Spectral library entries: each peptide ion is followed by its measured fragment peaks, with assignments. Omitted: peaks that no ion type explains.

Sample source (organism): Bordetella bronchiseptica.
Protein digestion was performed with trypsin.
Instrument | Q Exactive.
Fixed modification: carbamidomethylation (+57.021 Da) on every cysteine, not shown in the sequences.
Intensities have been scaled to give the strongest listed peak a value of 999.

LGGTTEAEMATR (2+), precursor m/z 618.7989
102.06, 64 [immonium E]
104.05, 94 [immonium M]
112.09, 28 [immonium R-NH3]
131.08, 98 [int GT-CO]
141.07, 50 [int GT-H2O]
143.12, 155 [a2]
158.09, 89 [y1-NH3]
159.08, 131 [int GT]
171.11, 435 [b2]
173.09, 54 [int AT]
175.09, 147 [int MA-CO]
175.12, 332 [y1]
183.08, 25 [int EA-H2O]
185.09, 166 [int TT-H2O]
198.09, 105 [int GGT-H2O]
201.09, 74 [int EA]
203.09, 84 [int MA]
203.10, 133 [int TT]
213.09, 35 [int TE-H2O]
216.10, 121 [int GGT]
228.13, 230 [b3]
231.10, 116 [int TE]
259.14, 67 [y2-NH3]
276.17, 105 [y2]
301.19, 61 [a4]
302.13, 49 [int TEA]
311.17, 114 [b4-H2O]
329.18, 73 [b4]
330.18, 48 [y3-NH3]
332.13, 38 [int AEM]
347.20, 195 [y3]
412.22, 46 [b5-H2O]
478.25, 372 [y4]
524.74, 31 [y10-H2O++]
589.28, 46 [y5-H2O]
607.29, 355 [y5]
678.32, 999 [y6]
789.35, 105 [y7-H2O]
807.37, 600 [y7]
890.40, 53 [b9]
908.42, 680 [y8]
1009.47, 140 [y9]
1066.48, 195 [y10]
1105.49, 96 [y11-H2O]
1123.51, 527 [y11]
Probability: 99%

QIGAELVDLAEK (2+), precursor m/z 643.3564
101.07, 513 [a1]
102.06, 307 [immonium E]
129.10, 999 [y1-H2O]
130.09, 366 [y1-NH3]
147.11, 420 [y1]
214.15, 791 [a2]
224.14, 270 [b2-H2O]
225.12, 309 [b2-NH3]
242.15, 193 [b2]
258.11, 574 [int GAE]
258.14, 302 [y2-H2O]
276.16, 249 [y2]
282.15, 267 [b3-NH3]
300.16, 169 [int DLA]
328.19, 232 [int LVD]
347.19, 311 [y3]
353.18, 315 [b4-NH3]
371.19, 210 [int IGAE]
460.27, 296 [y4]
575.31, 523 [y5]
594.33, 157 [b6-H2O]
634.35, 254 [parent-H2O++]
674.37, 330 [y6]
787.46, 262 [y7]
808.42, 231 [b8-H2O]
1044.56, 346 [y10]
Probability: 99%

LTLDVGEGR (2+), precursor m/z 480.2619
102.06, 156 [immonium E]
112.09, 106 [immonium R-NH3]
129.10, 345 [int VG-CO]
157.10, 54 [int VG]
158.09, 156 [y1-NH3]
175.12, 487 [y1]
187.07, 62 [int GE]
187.14, 999 [a2]
197.13, 289 [b2-H2O]
201.12, 260 [int LD-CO]
215.11, 136 [y2-NH3]
215.14, 412 [b2]
229.12, 136 [int LD]
232.14, 325 [y2]
330.17, 67 [int TLD]
361.18, 51 [y3]
401.18, 58 [y4-NH3]
418.20, 423 [y4]
517.27, 841 [y5]
632.30, 688 [y6]
745.38, 679 [y7]
846.43, 334 [y8]
Probability: 99%

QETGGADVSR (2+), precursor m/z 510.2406
101.07, 287 [a1]
102.06, 282 [immonium E]
112.09, 191 [immonium R-NH3]
157.11, 52 [y1-H2O]
158.09, 223 [y1-NH3]
175.12, 999 [y1]
186.09, 92 [int GGA]
198.09, 49 [int TGG-H2O]
216.10, 117 [int TGG]
241.08, 165 [b2-NH3]
244.09, 112 [int GAD]
245.13, 73 [y2-NH3]
262.15, 441 [y2]
287.14, 63 [int TGGA]
301.11, 69 [int GGAD]
342.13, 143 [b3-NH3]
361.22, 445 [y3]
399.15, 139 [b4-NH3]
456.17, 154 [b5-NH3]
476.25, 529 [y4]
547.28, 369 [y5]
604.30, 773 [y6]
661.33, 650 [y7]
762.37, 84 [y8]
Probability: 99%